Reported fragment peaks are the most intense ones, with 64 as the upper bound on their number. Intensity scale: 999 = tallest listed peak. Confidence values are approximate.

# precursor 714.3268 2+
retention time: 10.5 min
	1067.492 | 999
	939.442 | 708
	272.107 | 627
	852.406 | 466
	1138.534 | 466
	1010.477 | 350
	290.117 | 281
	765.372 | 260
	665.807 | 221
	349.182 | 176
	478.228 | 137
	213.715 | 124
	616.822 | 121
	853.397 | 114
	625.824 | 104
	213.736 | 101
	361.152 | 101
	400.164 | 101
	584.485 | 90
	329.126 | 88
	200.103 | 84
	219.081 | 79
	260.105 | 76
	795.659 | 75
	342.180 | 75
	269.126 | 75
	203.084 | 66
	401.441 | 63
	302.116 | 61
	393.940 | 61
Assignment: ASMAGASSSK[Lactyl]ESSR
Confidence in the match: fair
Alternatives: none found
Marked peaks: 349.182 (y3) | 478.228 (y4) | 765.372 (y6) | 852.406 (y7) | 939.442 (y8) | 1010.477 (y9) | 1067.492 (y10) | 1138.534 (y11) | 290.117 (b3) | 361.152 (b4) | 272.107 (b3-H2O) | 400.164 (b5-H2O) | 200.103 (int. AGA) | 203.084 (int. MA) | 219.081 (int. SM) | 260.105 (int. MAG)

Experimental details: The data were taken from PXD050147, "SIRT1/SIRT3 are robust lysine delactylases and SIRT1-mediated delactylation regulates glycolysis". Taxonomy: Homo sapiens. Conditions of this sample: strain: HepG2; material: cells; health: hepatoblastoma; genotype: SIRT1 knockout; extract: lysine lactylation peptide enrichment (pan anti-Kla). Proteolysis was carried out with trypsin. Run on Q Exactive HF, fragmented with HCD.